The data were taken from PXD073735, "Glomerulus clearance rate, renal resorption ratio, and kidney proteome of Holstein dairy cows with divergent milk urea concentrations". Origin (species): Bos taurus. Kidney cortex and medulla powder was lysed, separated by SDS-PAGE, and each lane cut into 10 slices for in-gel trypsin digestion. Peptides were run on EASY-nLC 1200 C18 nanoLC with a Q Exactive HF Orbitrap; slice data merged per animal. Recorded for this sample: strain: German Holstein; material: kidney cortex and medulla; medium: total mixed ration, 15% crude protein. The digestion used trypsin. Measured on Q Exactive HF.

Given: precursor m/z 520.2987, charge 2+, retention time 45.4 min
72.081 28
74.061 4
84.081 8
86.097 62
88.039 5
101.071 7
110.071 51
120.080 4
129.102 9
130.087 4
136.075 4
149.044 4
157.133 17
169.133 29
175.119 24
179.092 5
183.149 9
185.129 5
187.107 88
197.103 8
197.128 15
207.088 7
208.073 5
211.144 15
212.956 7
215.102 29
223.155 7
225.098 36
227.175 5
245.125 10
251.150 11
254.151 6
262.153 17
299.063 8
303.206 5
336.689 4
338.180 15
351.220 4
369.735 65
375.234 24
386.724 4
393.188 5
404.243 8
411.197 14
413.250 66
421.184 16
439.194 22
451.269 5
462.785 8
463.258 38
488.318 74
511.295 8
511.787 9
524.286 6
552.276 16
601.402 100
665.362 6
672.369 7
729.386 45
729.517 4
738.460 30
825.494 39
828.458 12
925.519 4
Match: DVSHLIISR
Posterior probability: 99%
Runners-up: none found
Mods: none; Calculated mass: 1038.5822 Da; Matched intensity: 75%; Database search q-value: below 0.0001; Taxon: Bos taurus; Measured neutral mass: 1038.583 Da
Explained peaks: {"Imm-V": 72.081, "Imm-L/I": 86.097, "a1": 88.039, "Imm-H": 110.071, "y1": 175.119, "a2": 187.107, "internal-SH-CO": 197.103, "internal-SH-H2O": 207.088, "b2": 215.102, "internal-HL-CO": 223.155, "internal-SH": 225.098, "internal-LI": 227.175, "y2-NH3": 245.125, "internal-HL": 251.150, "y2": 262.153, "internal-SHL": 338.180, "y6++": 369.735, "y3": 375.234, "y7-H2O++": 404.243, "a4": 411.197, "y7++": 413.250, "b4-H2O": 421.184, "b4": 439.194, "internal-SHLI": 451.269, "y8++": 462.785, "y4": 488.318, "parent-H2O++": 511.295, "parent-NH3++": 511.787, "a5": 524.286, "b5": 552.276, "y5": 601.402, "b6": 665.362, "y6": 738.460, "y7": 825.494}